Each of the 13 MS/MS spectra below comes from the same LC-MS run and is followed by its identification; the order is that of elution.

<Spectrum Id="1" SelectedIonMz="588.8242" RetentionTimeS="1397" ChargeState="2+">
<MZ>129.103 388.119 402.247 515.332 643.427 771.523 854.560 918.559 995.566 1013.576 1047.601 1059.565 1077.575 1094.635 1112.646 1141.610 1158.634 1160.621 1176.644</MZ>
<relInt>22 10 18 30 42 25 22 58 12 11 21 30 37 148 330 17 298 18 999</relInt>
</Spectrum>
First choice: EEM[+15.9949]KKIRQV
Estimated confidence: good, 90%
Calculated mass: 1175.6332 Da
Fragment matches:
- 388.119: b3-H2O
- 402.247: y3
- 515.332: y4
- 643.427: y5
- 771.523: y6
- 854.560: y7-CH4SO
- 918.559: y7
- 995.566: b8-CH4SO
- 1047.601: y8
- 1059.565: b8
- 1176.644: parent

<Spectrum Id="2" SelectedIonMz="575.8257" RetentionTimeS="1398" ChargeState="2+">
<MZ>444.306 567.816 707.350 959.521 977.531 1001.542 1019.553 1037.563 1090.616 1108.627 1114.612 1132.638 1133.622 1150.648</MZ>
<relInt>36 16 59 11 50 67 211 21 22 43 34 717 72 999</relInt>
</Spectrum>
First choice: KRYGSDRRL
Estimated confidence: good, 90%
Calculated mass: 1149.6367 Da
Fragment matches:
- 444.306: y3
- 707.350: b6
- 1001.542: b8-H2O
- 1019.553: b8
- 1150.648: parent

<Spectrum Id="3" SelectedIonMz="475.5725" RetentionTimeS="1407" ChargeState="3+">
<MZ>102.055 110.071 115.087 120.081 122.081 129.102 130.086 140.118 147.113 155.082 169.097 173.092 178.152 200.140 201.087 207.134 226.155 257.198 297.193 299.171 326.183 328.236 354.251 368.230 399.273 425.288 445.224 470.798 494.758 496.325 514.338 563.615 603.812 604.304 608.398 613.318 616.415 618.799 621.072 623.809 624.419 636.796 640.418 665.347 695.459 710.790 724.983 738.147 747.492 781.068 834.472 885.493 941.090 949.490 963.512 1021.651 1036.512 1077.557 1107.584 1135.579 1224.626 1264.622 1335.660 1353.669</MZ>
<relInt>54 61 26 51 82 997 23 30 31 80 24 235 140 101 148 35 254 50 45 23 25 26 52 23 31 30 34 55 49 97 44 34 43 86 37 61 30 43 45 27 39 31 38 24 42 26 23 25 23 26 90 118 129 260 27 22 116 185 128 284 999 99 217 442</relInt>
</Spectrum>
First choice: AEFNEHRKSHVA
Estimated confidence: firm, 99%
Calculated mass: 1423.6957 Da
Fragment matches:
- 102.055: E immonium
- 110.071: H immonium
- 120.081: F immonium
- 173.092: a2
- 201.087: b2
- 326.183: y3
- 603.812: y10-H2O++
- 604.304: y10-NH3++
- 618.799: b10++
- 834.472: y7
- 963.512: y8
- 1077.557: y9
- 1224.626: y10
- 1335.660: b11
- 1353.669: y11

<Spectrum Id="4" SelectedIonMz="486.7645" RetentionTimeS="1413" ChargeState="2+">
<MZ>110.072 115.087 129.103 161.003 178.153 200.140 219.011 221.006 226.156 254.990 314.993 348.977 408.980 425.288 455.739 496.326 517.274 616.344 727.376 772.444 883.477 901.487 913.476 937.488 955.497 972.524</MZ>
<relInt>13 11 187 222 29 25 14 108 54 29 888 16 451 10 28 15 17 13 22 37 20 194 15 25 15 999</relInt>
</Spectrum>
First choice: AERVAAERA
Estimated confidence: good, 90%
Calculated mass: 971.5148 Da
Fragment matches:
- 517.274: y5
- 616.344: y6
- 727.376: b7
- 772.444: y7
- 883.477: b8
- 901.487: y8
- 972.524: parent

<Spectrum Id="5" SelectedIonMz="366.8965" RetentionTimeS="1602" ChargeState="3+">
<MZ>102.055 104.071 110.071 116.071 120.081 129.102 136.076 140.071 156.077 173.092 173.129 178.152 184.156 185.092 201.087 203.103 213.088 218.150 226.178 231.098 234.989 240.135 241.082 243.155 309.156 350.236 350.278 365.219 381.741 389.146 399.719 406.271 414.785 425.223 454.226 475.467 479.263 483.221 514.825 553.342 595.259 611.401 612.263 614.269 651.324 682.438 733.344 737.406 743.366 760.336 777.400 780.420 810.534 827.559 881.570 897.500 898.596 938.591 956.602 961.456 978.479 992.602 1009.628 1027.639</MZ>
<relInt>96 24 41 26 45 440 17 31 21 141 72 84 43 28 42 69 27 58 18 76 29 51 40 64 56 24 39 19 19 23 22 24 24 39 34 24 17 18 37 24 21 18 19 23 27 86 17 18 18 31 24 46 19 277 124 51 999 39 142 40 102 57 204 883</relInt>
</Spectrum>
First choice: AEAKARRILA
Estimated confidence: firm, 99%
Calculated mass: 1097.6669 Da
Fragment matches:
- 102.055: E immonium
- 173.092: a2
- 201.087: b2
- 350.236: y6++
- 454.226: b5-NH3
- 611.401: y5-NH3
- 682.438: y6-NH3
- 810.534: y7-NH3
- 827.559: y7
- 881.570: y8-NH3
- 898.596: y8
- 992.602: b9-NH3
- 1009.628: b9
- 1027.639: y9

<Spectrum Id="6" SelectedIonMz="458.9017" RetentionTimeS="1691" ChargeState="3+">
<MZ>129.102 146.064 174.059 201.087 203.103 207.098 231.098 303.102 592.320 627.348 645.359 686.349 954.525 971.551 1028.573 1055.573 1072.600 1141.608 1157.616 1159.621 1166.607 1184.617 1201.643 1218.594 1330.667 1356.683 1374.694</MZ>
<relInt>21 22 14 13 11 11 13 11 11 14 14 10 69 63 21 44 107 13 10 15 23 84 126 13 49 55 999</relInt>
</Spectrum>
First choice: [+42.0106]-METPSQRRATR
Estimated confidence: good, 90%
Calculated mass: 1373.6834 Da
Fragment matches:
- 146.064: a1
- 174.059: b1
- 303.102: b2
- 592.320: y10-H2O++
- 954.525: y8-NH3
- 971.551: y8
- 1055.573: y9-NH3
- 1072.600: y9
- 1184.617: y10-NH3
- 1201.643: y10
- 1374.694: parent

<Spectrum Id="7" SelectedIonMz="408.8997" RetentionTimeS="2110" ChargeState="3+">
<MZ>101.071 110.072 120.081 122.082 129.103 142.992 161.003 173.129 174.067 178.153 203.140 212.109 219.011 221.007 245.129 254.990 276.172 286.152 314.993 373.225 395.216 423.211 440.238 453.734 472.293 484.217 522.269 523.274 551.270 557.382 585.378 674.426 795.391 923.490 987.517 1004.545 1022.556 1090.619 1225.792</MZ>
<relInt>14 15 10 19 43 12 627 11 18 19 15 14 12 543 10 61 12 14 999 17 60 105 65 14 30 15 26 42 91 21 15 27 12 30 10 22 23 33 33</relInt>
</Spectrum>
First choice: REHQPFKVLA
Estimated confidence: good, 90%
Calculated mass: 1223.6775 Da
Fragment matches:
- 101.071: Q immonium
- 110.072: H immonium
- 120.081: F immonium
- 203.140: y2
- 212.109: b3++
- 286.152: b2
- 395.216: a3
- 423.211: b3
- 453.734: b7-NH3++
- 523.274: a4
- 551.270: b4
- 674.426: y6
- 795.391: b6
- 923.490: b7
- 1004.545: b8-H2O
- 1022.556: b8

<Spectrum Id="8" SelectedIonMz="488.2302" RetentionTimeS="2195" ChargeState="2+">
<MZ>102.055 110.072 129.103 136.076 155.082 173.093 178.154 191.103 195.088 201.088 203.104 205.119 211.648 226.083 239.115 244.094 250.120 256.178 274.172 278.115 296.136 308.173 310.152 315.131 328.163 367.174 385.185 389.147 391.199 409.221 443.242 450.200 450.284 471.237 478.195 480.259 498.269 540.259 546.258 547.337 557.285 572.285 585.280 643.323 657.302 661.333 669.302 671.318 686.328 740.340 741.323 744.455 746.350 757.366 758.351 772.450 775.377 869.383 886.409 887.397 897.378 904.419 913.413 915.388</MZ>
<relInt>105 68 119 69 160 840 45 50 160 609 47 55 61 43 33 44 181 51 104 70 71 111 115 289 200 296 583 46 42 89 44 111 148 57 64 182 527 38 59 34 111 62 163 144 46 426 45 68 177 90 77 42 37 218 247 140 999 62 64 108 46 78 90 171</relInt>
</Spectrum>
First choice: AENYLGHTA
Estimated confidence: firm, 99%
Calculated mass: 974.4458 Da
Fragment matches:
- 102.055: E immonium
- 110.072: H immonium
- 136.076: Y immonium
- 173.093: a2
- 191.103: y2
- 195.088: int(GH)
- 201.088: b2
- 226.083: int(EN-H2O)
- 239.115: int(HT)
- 244.094: int(EN)
- 250.120: int(NY-CO)
- 278.115: int(NY)
- 296.136: int(GHT)
- 308.173: int(LGH)
- 310.152: y3-H2O
- 315.131: b3
- 328.163: y3
- 367.174: y4-H2O
- 385.185: y4
- 391.199: int(NYL)
- 409.221: int(LGHT)
- 450.200: a4
- 471.237: int(YLGH)
- 478.195: b4
- 480.259: y5-H2O
- 498.269: y5
- 643.323: y6-H2O
- 661.333: y6
- 757.366: y7-H2O
- 758.351: y7-NH3
- 775.377: y7
- 869.383: b8-NH3
- 886.409: b8
- 887.397: y8-NH3
- 904.419: y8

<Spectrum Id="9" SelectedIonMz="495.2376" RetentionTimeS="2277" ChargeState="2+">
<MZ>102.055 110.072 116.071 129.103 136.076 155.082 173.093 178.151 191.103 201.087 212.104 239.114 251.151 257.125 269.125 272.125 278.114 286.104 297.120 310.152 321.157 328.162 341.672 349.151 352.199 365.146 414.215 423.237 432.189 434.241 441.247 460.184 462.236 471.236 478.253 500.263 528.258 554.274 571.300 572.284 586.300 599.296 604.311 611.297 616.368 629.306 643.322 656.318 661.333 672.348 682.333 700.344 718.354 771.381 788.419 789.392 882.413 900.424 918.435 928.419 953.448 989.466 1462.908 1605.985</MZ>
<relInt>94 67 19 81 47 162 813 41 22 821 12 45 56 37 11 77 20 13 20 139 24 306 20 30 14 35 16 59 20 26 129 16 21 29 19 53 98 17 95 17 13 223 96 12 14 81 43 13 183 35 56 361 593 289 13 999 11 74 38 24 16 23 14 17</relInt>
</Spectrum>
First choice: AEAGGYLHTA
Estimated confidence: firm, 99%
Calculated mass: 988.4614 Da
Fragment matches:
- 102.055: E immonium
- 110.072: H immonium
- 136.076: Y immonium
- 173.093: a2
- 191.103: y2
- 201.087: b2
- 239.114: int(HT)
- 251.151: int(LH)
- 272.125: b3
- 278.114: int(GGY)
- 310.152: y3-H2O
- 328.162: y3
- 349.151: int(AGGY)
- 352.199: int(LHT)
- 414.215: int(YLH)
- 423.237: y4-H2O
- 441.247: y4
- 471.236: int(GYLH)
- 586.300: y5-H2O
- 604.311: y5
- 643.322: y6-H2O
- 661.333: y6
- 700.344: y7-H2O
- 718.354: y7
- 771.381: y8-H2O
- 789.392: y8
- 882.413: b9-H2O
- 900.424: b9
- 918.435: y9
- 989.466: parent

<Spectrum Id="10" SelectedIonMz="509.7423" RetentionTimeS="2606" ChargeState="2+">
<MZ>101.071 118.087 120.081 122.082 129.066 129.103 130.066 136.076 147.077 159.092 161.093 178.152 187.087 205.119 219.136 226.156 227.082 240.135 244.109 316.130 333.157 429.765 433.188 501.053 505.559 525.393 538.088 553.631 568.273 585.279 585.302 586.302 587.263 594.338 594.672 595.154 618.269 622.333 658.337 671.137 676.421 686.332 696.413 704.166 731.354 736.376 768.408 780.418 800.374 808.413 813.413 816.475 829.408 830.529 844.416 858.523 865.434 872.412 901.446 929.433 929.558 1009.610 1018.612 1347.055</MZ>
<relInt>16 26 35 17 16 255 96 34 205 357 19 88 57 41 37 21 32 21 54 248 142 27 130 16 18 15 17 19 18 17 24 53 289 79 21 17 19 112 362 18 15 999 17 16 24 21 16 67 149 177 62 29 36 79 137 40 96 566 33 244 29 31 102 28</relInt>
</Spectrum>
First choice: REM[+15.9949]PGVWGA
Estimated confidence: firm, 99%
Calculated mass: 1017.4702 Da
Fragment matches:
- 129.066: y2-H2O
- 147.077: y2
- 159.092: W immonium
- 244.109: int(WG)
- 333.157: y3
- 433.188: b3
- 586.302: y6
- 587.263: b5
- 622.333: b6-CH4SO
- 658.337: a6
- 686.332: b6
- 808.413: b7-CH4SO
- 844.416: a7
- 865.434: b8-CH4SO
- 872.412: b7
- 929.433: b8

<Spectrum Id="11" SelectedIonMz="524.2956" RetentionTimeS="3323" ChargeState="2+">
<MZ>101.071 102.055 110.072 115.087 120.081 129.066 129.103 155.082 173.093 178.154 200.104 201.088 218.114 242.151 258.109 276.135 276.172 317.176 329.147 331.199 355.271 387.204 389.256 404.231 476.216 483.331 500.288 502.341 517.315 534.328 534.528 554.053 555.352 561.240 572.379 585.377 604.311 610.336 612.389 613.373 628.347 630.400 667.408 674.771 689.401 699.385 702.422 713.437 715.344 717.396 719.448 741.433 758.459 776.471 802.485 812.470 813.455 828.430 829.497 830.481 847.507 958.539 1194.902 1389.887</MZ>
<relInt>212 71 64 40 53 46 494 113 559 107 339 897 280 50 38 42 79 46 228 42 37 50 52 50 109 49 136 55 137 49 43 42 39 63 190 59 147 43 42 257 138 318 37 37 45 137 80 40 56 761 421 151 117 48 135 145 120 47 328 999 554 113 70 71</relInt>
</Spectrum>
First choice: AEQFKLIQA
Estimated confidence: firm, 99%
Calculated mass: 1046.5760 Da
Fragment matches:
- 101.071: Q immonium
- 102.055: E immonium
- 120.081: F immonium
- 173.093: a2
- 200.104: y2-H2O
- 201.088: b2
- 218.114: y2
- 242.151: int(IQ)
- 258.109: int(EQ)
- 276.135: int(QF)
- 276.172: int(FK)
- 329.147: b3
- 331.199: y3
- 355.271: int(KLI)
- 389.256: int(FKL)
- 404.231: int(QFK)
- 476.216: b4
- 483.331: int(KLIQ)
- 502.341: int(FKLI)
- 517.315: int(QFKL)
- 555.352: y5-NH3
- 572.379: y5
- 604.311: b5
- 689.401: a6
- 699.385: b6-H2O
- 702.422: y6-NH3
- 717.396: b6
- 719.448: y6
- 802.485: a7
- 812.470: b7-H2O
- 813.455: b7-NH3
- 830.481: b7
- 847.507: y7
- 958.539: b8

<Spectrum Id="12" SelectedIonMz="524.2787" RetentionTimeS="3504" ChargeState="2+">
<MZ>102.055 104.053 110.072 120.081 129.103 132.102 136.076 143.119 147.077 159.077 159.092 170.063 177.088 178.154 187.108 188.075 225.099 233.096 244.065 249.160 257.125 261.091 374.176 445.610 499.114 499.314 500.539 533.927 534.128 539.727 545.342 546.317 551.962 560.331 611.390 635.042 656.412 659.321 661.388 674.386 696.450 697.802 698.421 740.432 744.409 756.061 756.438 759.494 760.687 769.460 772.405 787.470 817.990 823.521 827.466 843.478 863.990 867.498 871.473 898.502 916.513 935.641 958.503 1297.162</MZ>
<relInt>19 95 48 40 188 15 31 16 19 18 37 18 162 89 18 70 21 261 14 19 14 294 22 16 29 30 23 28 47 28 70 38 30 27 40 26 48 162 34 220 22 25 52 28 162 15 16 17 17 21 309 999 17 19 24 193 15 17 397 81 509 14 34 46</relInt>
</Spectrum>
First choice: MELERIVSA
Estimated confidence: firm, 99%
Calculated mass: 1046.5430 Da
Fragment matches:
- 102.055: E immonium
- 104.053: M immonium
- 159.077: y2-H2O
- 177.088: y2
- 187.108: int(VS)
- 233.096: a2
- 261.091: b2
- 374.176: b3
- 545.342: y5
- 659.321: b5
- 674.386: y6
- 744.409: a6
- 769.460: y7-H2O
- 772.405: b6
- 787.470: y7
- 843.478: a7
- 871.473: b7
- 898.502: y8-H2O
- 916.513: y8
- 958.503: b8

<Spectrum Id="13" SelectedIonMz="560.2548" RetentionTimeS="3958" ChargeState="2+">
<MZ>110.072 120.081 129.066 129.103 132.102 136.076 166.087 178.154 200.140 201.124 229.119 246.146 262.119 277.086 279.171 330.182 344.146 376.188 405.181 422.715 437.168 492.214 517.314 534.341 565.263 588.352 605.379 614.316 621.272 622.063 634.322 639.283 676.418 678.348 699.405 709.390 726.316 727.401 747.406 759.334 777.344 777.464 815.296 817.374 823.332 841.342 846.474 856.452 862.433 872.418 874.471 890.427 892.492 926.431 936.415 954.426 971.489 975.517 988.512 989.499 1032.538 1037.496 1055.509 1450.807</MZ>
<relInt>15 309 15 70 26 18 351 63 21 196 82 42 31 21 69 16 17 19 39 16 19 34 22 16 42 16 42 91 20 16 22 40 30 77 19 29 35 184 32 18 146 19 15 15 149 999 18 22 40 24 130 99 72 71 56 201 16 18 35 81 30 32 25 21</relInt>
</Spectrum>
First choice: M[+15.9949]EKSFSDLF
Estimated confidence: firm, 99%
Calculated mass: 1118.4954 Da
Fragment matches:
- 120.081: F immonium
- 166.087: y1
- 201.124: int(DL-CO)
- 229.119: int(DL)
- 277.086: b2
- 279.171: y2
- 376.188: y3-H2O
- 405.181: b3
- 437.168: int(SFSD)
- 492.214: b4
- 621.272: b5-H2O
- 639.283: b5
- 726.316: b6
- 777.344: b7-CH4SO
- 823.332: b7-H2O
- 841.342: b7
- 890.427: b8-CH4SO
- 926.431: a8
- 936.415: b8-H2O
- 954.426: b8

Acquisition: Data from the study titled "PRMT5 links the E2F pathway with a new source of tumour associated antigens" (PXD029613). In terms of species, the sample is from Homo sapiens. Sample conditions: strain: HCT116; material: colon cancer cells. Digestion enzyme: none used. The mass spectrometer was Orbitrap Fusion Lumos.